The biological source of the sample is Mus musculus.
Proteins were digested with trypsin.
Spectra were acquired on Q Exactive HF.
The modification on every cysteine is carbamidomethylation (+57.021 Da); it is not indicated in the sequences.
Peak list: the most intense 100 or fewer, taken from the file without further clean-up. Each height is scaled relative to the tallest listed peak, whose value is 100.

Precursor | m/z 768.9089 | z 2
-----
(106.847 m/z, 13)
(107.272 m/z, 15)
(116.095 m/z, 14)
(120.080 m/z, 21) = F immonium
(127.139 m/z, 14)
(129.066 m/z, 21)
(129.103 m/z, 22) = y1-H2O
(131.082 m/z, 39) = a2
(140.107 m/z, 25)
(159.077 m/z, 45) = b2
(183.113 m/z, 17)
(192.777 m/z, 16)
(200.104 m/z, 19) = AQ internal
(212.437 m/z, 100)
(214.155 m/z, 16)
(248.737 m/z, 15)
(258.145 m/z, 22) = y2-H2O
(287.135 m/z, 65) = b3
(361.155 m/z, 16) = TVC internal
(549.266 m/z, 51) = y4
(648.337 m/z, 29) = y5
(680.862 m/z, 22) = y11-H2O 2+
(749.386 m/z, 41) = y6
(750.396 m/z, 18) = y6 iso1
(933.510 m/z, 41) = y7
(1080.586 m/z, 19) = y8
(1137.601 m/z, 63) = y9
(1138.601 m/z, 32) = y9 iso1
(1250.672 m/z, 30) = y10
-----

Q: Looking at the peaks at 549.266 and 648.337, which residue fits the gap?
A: Gap: 99.071 | Match: valine (V) | Residue mass: 99.068

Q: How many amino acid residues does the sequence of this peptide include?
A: 13 residues.

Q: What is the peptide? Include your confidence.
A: SAQLGFK[Propionyl]TVCIEK 90%

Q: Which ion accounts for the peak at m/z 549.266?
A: Peak at m/z 549.266, assigned y4: the last 4 residues (CIEK), charge 1+.

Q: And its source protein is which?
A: Dihydrolipoyl dehydrogenase, mitochondrial (Dld, O08749), residues 60 to 72.